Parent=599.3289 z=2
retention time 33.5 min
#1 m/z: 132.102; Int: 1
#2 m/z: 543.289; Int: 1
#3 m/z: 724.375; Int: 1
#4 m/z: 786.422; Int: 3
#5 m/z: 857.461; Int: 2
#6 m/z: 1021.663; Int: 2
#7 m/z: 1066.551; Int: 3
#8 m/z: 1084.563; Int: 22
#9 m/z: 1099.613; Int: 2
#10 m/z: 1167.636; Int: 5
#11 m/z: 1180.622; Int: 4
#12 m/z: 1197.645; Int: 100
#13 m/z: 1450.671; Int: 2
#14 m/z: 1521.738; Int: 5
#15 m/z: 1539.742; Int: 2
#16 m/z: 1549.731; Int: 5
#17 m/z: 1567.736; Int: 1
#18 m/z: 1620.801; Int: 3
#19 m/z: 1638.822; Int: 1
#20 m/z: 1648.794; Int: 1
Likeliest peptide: SPRAPTNWRL (prob. 90%)
Modified residues: none | Error: +1.5 ppm | Protein: Mitogen-activated protein kinase kinase kinase 2 (MAP3K2, Q9Y2U5) | Position in protein: 349-358 | Taxon: Homo sapiens | Order taken from the database: S1-R3, P5-N7, W8-R9
Peak labels:
- y1+, 132.102
- b7+, 724.375
- y6+, 786.422
- y7+, 857.461
- b9+, 1066.551
- precursor+, 1197.645

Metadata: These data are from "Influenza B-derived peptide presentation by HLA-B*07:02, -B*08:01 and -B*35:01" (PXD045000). The specimen is from Homo sapiens. The sample: strain: C1R.B*07:02; material: B-lymphoblastoid cells; genotype: transfected with HLA-B*07:02; treatment: uninfected; extract: HLA class I peptides immunopurified with W6/32 antibody; fraction: pool 8. The peptides were not produced by a protease digestion step. The measurements were made on Q Exactive.